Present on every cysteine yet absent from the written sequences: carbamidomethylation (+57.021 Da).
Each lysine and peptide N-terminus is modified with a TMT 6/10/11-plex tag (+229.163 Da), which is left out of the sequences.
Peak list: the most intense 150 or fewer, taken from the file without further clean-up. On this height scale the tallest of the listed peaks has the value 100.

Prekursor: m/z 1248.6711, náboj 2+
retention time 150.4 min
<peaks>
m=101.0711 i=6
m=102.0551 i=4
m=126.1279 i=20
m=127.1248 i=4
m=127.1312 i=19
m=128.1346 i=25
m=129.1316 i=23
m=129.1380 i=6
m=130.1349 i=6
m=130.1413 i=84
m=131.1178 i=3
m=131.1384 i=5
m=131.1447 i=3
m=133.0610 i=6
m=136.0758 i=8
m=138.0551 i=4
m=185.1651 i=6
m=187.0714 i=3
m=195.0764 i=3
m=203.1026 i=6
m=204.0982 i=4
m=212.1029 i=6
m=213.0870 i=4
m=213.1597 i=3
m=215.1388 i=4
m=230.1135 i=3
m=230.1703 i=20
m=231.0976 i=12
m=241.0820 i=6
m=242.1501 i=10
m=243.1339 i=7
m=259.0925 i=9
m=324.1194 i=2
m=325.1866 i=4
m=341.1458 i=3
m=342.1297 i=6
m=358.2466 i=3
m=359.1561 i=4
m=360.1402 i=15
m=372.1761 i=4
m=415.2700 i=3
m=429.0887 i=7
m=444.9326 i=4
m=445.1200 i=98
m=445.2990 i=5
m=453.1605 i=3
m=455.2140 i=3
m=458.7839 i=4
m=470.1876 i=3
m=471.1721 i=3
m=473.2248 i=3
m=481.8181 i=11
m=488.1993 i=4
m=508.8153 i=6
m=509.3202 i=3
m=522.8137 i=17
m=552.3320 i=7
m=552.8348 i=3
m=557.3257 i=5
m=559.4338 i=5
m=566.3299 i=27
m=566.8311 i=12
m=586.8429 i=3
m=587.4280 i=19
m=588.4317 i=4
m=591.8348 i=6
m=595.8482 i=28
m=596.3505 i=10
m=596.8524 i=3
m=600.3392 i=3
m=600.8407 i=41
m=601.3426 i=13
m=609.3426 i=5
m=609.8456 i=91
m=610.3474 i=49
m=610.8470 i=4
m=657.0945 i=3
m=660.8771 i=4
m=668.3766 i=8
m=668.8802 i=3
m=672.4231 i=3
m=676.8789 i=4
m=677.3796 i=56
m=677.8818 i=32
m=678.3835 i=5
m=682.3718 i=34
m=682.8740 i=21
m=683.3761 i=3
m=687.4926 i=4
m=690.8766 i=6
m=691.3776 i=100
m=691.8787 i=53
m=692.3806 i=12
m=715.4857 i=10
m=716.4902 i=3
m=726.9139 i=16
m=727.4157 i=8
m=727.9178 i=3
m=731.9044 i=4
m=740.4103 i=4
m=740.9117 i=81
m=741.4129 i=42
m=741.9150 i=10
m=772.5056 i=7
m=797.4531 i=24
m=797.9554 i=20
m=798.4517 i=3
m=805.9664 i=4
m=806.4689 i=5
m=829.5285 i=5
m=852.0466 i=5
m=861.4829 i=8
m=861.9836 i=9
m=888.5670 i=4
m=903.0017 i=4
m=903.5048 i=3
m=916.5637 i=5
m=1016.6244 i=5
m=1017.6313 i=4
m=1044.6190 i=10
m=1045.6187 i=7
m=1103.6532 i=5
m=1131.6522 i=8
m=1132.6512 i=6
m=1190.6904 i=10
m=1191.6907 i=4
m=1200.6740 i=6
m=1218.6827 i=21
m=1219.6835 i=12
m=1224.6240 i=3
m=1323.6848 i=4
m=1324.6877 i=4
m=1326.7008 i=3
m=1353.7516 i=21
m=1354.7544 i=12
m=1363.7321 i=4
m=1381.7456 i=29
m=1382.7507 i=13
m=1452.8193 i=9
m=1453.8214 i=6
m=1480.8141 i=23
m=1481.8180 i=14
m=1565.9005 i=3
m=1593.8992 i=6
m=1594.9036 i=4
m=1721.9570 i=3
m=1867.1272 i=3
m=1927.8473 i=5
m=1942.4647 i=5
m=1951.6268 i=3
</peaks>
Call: KQGGSQSSYVLQTEELVAN (firm)
Mass error: +0.1 ppm
Share of listed intensity explained: 57%
Backbone bonds with an ion: 14 of 18
Source protein: Semenogelin-1 (SEMG1, P04279)
Protein's organism: Homo sapiens
Neutral mass: 2495.328 Da
Cleavage: one end was not made by the enzyme
Peak identities:
- imm. Q, 101.0711
- imm. E, 102.0551
- reporter ion, 126.1279
- reporter ion, 127.1248
- reporter ion, 127.1312
- reporter ion, 128.1346
- reporter ion, 129.1316
- reporter ion, 129.1380
- reporter ion, 130.1349
- reporter ion, 130.1413
- reporter ion, 131.1384
- reporter ion, 131.1447
- y1, 133.0610
- imm. Y, 136.0758
- y2-NH3, 187.0714
- y2, 204.0982
- tag ion, 230.1703
- internal QTE-H2O, 341.1458
- internal TEE-H2O, 342.1297
- internal QTE, 359.1561
- internal TEE, 360.1402
- internal EEL, 372.1761
- internal TEEL, 473.2248
- internal QTEE, 488.1993
- a1, 559.4338
- b1, 587.4280
- b1 13C, 588.4317
- b9-H2O++, 682.3718
- b9-H2O++ 13C, 682.8740
- b9-H2O++ 13C2, 683.3761
- a2, 687.4926
- b9++, 691.3776
- b9++ 13C, 691.8787
- b9++ 13C2, 692.3806
- b2, 715.4857
- b2 13C, 716.4902
- b10-H2O++, 731.9044
- b10++, 740.9117
- b10++ 13C, 741.4129
- b10++ 13C2, 741.9150
- b3, 772.5056
- b11++, 797.4531
- b11++ 13C, 797.9554
- b11++ 13C2, 798.4517
- b4, 829.5285
- b12++, 861.4829
- b12++ 13C, 861.9836
- a5, 888.5670
- b13-H2O++, 903.0017
- b13-H2O++ 13C, 903.5048
- b5, 916.5637
- a6, 1016.6244
- a6 13C, 1017.6313
- b6, 1044.6190
- b6 13C, 1045.6187
- a7, 1103.6532
- b7, 1131.6522
- b7 13C, 1132.6512
- a8, 1190.6904
- a8 13C, 1191.6907
- b8-H2O, 1200.6740
- b8, 1218.6827
- b8 13C, 1219.6835
- a9, 1353.7516
- a9 13C, 1354.7544
- b9-H2O, 1363.7321
- b9, 1381.7456
- b9 13C, 1382.7507
- a10, 1452.8193
- a10 13C, 1453.8214
- b10, 1480.8141
- b10 13C, 1481.8180
- a11, 1565.9005
- b11, 1593.8992
- b11 13C, 1594.9036
- b12, 1721.9570

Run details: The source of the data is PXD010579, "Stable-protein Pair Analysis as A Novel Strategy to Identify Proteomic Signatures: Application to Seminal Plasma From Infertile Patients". Origin (species): Homo sapiens. Cell-free seminal plasma; reduction with TCEP, alkylation with IAA, acetone precipitation, trypsin digestion; TMT 10-plex labelling, C18 clean-up; nano-LC C18 320 min gradient on LTQ-Orbitrap Velos, positive mode, top-50 HCD MS2. The sample: material: seminal plasma. Digestion was done with trypsin. Acquisition details: instrument LTQ Orbitrap Velos, fragmentation HCD.